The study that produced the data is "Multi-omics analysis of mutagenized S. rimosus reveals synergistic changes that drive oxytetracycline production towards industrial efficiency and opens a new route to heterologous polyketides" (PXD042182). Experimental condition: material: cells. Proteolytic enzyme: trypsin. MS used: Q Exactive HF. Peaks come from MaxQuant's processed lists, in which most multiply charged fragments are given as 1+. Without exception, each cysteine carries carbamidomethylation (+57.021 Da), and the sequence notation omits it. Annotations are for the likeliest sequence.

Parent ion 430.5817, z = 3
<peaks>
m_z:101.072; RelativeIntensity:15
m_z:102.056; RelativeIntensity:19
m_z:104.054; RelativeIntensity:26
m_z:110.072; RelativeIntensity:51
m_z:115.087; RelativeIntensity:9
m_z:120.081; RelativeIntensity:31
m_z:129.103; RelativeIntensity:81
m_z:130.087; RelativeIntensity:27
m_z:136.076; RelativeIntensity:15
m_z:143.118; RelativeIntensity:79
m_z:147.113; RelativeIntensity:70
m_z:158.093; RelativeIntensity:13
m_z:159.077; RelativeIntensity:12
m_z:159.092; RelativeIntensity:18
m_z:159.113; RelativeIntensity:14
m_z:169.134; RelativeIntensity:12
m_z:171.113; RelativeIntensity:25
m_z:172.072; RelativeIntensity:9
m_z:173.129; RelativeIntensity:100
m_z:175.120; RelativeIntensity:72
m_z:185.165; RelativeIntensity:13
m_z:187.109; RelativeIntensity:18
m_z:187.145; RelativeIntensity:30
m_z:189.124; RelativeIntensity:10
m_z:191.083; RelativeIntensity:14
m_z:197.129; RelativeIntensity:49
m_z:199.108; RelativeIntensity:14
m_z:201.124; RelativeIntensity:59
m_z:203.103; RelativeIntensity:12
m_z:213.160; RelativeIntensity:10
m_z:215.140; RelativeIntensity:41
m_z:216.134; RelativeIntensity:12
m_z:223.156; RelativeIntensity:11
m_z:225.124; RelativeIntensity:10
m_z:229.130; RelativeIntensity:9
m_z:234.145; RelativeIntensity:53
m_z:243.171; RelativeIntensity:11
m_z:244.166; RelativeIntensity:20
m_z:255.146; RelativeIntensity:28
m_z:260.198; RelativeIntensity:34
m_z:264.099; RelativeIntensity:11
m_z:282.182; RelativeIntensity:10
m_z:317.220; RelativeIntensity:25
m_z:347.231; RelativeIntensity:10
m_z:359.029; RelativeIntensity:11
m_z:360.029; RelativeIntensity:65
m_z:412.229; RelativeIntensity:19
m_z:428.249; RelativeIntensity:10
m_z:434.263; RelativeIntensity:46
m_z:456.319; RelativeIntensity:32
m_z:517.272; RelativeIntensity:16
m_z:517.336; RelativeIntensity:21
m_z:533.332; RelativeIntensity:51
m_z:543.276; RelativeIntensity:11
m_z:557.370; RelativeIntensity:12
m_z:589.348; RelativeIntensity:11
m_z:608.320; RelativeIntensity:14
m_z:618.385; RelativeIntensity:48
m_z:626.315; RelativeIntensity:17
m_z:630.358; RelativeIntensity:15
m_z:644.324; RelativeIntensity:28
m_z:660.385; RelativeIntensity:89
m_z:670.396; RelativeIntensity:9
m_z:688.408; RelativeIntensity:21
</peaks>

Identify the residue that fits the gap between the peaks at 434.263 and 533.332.
The distance between the peaks is 99.069, which fits the residue mass of valine (V), 99.068.

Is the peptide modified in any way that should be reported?
The answer is no.

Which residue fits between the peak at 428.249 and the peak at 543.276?
The two peaks differ by 115.027; this matches aspartate (D), residue mass 115.027.

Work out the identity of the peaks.
y1 (147.113) | y2 (234.145) | y3 (347.231) | y4 (434.263) | y5 (533.332) | b4 (428.249) | b5 (543.276) | b6 (644.324) | y1-18 (129.103) | y1-17 (130.087) | y2-18 (216.134) | b6-18 (626.315) | a2 (159.077)

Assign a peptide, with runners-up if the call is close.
{"ADKIDTIVSLSK": "secure"}

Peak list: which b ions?
b4, b5 and b6.